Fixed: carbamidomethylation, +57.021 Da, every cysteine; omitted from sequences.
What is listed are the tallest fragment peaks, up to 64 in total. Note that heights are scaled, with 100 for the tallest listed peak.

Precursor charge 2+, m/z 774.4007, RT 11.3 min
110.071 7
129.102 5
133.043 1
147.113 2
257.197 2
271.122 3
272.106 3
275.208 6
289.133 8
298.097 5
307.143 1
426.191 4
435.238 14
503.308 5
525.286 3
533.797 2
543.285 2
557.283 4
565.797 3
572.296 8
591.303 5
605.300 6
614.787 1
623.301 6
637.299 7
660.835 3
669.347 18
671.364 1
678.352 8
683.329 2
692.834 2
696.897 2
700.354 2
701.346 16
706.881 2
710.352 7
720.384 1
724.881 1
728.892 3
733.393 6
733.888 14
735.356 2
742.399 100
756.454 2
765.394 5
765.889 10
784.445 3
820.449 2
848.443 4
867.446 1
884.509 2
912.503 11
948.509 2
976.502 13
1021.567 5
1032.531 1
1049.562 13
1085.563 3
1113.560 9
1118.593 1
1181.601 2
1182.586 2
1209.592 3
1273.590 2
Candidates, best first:
* RLGM(+15.99)FNIQHCKK [99%]
PTMs: oxidation on M4 | Elemental formula: C66H110N22O17S2 | Precursor mass error: +0.5 ppm | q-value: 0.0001 | Protein: Alpha-1-antitrypsin (SERPINA1, P01009) | Protein positions: 247-258 | Species: Homo sapiens | Measured neutral mass: 1546.787 Da
What each peak is:
m/z 742.399: parent-CH4SO 2+
m/z 701.346: b11 2+
m/z 435.238: y3
m/z 1049.562: b9-CH4SO
m/z 976.502: b8
m/z 912.503: b8-CH4SO
m/z 765.889: parent-NH3 2+
m/z 1113.560: b9
m/z 572.296: y4
m/z 110.071: imm(H)
m/z 637.299: b10 2+
m/z 275.208: y2
m/z 765.394: parent-H2O 2+
m/z 129.102: y1-H2O
m/z 557.283: b9 2+
m/z 426.191: internal HCK
m/z 848.443: b7
m/z 1209.592: b10-CH4SO
m/z 784.445: b7-CH4SO
m/z 1085.563: a9
m/z 820.449: a7
m/z 257.197: y2-H2O
m/z 1273.590: b10
m/z 700.354: y5
m/z 948.509: a8
m/z 692.834: b11-NH3 2+
m/z 735.356: b6
m/z 683.329: y5-NH3
m/z 147.113: y1
m/z 133.043: imm(C(cam))
m/z 671.364: b6-CH4SO

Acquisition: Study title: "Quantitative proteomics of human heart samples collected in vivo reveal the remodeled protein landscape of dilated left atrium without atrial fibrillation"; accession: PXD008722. Taxonomy: Homo sapiens. Proteolysis: trypsin. Tandem mass spectra were obtained on Q Exactive by means of HCD fragmentation.